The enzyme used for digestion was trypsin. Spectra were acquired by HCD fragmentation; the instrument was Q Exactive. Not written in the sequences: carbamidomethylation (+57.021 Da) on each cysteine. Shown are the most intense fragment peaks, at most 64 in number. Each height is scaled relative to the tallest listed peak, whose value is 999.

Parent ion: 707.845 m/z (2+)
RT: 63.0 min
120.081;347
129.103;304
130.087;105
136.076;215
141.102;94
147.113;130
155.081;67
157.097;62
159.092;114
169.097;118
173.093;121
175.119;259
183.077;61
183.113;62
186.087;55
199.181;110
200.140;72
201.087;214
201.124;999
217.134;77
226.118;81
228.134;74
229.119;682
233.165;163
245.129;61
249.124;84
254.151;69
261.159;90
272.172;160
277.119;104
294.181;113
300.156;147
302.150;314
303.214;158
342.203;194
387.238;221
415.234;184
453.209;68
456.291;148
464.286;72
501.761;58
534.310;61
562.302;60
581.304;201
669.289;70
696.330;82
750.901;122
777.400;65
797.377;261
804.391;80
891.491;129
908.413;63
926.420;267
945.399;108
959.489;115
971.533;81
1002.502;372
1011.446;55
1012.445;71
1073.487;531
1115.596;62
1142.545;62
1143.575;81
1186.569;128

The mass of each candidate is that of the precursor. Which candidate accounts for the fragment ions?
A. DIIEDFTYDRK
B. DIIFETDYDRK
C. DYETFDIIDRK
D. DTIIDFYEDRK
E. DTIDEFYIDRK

Answer: B
Matched b and y fragment ions: 7 for A, 10 for B, 2 for C, 2 for D and 2 for E.

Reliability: 99%
Annotated peaks: Imm-F at 120.081, y1-H2O at 129.103, y1-NH3 at 130.087, Imm-Y at 136.076, y1 at 147.113, a2 at 201.124, b2 at 229.119, internal IF-CO at 233.165, internal FE-CO at 249.124, internal IF at 261.159, internal FE at 277.119, y2 at 303.214, b3 at 342.203, y4 at 581.304, y5 at 696.330, y6 at 797.377, y7-H2O at 908.413, y7 at 926.420, y8 at 1073.487, y9 at 1186.569